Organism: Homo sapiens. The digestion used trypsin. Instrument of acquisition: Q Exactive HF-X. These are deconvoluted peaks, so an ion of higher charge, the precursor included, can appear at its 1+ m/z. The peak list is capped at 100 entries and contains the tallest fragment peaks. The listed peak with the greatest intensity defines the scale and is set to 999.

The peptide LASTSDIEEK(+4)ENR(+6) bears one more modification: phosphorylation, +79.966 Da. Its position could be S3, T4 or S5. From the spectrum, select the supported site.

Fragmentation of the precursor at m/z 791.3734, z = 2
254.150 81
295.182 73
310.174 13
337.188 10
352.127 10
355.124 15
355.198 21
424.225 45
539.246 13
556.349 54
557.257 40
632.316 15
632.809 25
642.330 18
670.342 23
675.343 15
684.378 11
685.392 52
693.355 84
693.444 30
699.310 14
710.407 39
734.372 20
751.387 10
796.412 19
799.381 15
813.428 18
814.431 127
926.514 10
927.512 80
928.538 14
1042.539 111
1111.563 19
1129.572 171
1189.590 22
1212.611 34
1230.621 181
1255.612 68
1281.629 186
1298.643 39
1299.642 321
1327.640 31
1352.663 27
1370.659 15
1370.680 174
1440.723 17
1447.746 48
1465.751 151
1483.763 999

The signal assigned to b(3) at 352.127 and y(10) at 1230.621 is compatible with S3 and not with T4. The modification must be on S3, not on S5, to fit b(3) at 352.127, y(9) at 1129.572 and y(10) at 1230.621. site: S3 | peptide: LAS(ph)TSDIEEK(+4)ENR(+6).

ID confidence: 98%
Peak identities: 295.182 [y(2)], 424.225 [y(3)], 556.349 [y(4)], 685.392 [y(5)], 814.431 [y(6)], 927.512 [y(7)], 1042.539 [y(8)], 1129.572 [y(9)], 1230.621 [y(10)], 699.310 [y(11) 2+], 352.127 [b(3)], 796.412 [y(6)-H2O], 1111.563 [y(9)-H2O], 1212.611 [y(10)-H2O], 1299.642 [y(11)-H3PO4], 1370.680 [y(12)-H3PO4], 254.150 [b(3)-H3PO4], 355.198 [b(4)-H3PO4], 557.257 [b(6)-H3PO4], 670.342 [b(7)-H3PO4], 799.381 [b(8)-H3PO4], 1189.590 [b(11)-H3PO4]